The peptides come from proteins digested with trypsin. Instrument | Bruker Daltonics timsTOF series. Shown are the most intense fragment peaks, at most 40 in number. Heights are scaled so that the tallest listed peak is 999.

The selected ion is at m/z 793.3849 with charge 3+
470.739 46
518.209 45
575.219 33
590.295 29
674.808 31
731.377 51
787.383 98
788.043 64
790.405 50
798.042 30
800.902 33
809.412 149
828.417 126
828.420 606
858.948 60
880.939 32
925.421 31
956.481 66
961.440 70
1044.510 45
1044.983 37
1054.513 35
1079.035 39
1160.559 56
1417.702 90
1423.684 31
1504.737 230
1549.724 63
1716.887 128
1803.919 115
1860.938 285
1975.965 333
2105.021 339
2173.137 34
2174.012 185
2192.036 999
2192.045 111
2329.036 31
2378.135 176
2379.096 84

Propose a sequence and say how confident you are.
SVSEDGSVLSKEGFQPTETQPR
Certainty: 99%
Close rivals: n/a

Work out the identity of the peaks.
{"828.420": "y7", "956.481": "y8", "1160.559": "y10", "1417.702": "y12", "1504.737": "y13", "809.412": "y14²⁺", "1716.887": "y15", "858.948": "y15²⁺", "1803.919": "y16", "1860.938": "y17", "1975.965": "y18", "2105.021": "y19", "2192.045": "y20", "518.209": "b5", "961.440": "b10", "800.902": "y14-NH3²⁺", "2174.012": "y20-H2O", "1044.983": "b20-H2O²⁺", "787.383": "parent-H2O³⁺", "2378.135": "parent"}

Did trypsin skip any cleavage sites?
Yes: after K11 (1 in all).

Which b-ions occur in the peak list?
b5 and b10.

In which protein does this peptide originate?
6-phosphogluconolactonase (pgl, Q8X926, Escherichia coli), residues 257 to 278.